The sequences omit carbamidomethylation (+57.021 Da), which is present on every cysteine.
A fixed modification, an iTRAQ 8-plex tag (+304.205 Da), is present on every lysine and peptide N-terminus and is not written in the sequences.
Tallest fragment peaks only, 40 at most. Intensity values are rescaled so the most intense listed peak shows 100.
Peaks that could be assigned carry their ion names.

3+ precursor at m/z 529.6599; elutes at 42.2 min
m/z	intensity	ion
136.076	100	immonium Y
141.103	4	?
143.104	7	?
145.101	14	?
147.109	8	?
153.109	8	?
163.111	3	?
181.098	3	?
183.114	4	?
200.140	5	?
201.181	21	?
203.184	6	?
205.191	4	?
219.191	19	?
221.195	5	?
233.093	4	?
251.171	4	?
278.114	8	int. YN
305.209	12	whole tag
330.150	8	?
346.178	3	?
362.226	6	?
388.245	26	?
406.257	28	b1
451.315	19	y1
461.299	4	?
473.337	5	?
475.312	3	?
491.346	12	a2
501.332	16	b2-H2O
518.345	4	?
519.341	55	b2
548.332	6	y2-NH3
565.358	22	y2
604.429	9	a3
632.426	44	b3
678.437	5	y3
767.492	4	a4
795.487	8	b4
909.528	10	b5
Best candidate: TLIYNLNK
Certainty: near certain
PTMs: only the fixed ones
Molecular formula: C59[13C]14H123N17[15N]2O19
Theoretical neutral mass: 1585.9653 Da
Error: -4.7 ppm
Backbone bonds with an ion: 7 of 7
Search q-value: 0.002
Order not fixed by the main ion series: none

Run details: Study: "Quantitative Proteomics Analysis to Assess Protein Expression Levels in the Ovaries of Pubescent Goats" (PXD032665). The sample was sourced from Capra hircus. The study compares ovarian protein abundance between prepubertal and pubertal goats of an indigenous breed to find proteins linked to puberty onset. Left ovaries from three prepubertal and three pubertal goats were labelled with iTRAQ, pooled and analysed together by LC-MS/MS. Sample conditions: strain: Anhui white goat; material: ovary; itraq mix: prepubertal and pubertal ovaries. Proteolysis was carried out with trypsin. Data acquired on Q Exactive HF.